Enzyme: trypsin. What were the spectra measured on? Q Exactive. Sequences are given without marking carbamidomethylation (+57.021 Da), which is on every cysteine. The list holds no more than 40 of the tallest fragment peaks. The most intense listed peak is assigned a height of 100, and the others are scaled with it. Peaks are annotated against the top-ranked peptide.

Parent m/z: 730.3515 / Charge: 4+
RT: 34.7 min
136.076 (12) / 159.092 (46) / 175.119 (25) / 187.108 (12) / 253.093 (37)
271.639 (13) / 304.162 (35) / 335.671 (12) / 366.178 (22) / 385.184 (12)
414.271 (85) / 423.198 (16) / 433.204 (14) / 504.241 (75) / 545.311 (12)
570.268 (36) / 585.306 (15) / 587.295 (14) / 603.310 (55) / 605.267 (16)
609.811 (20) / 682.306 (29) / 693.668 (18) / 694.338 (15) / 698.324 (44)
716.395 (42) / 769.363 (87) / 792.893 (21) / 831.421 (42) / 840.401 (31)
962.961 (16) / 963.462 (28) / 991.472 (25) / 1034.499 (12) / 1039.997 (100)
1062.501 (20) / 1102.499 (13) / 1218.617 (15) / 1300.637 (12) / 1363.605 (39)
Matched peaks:
- y(1), 175.119
- y(2), 304.162
- y(3), 433.204
- y(4), 504.241
- y(5), 603.310
- y(6), 716.395
- y(7), 831.421
- y(14)(2+), 792.893
- y(17)(2+), 962.961
- y(18)(2+), 991.472
- y(19)(2+), 1039.997
- y(19)(3+), 693.668
- b(2), 253.093
- b(3), 366.178
- b(4), 423.198
- b(5), 570.268
- b(6), 698.324
- b(7), 769.363
- b(7)(2+), 385.184
- b(8), 840.401
- imm(W), 159.092
- y(17)(2+) 13C, 963.462
Interpretation: DHLGFQAAPGPQDREPGGAWDLVAEER, 99%
Calculated mass: 2917.3743 Da; Explained intensity: 69%; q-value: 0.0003; Neutral mass: 2917.377 Da; Residues the ladder does not order: D1-H2, P11-D13, R14-W20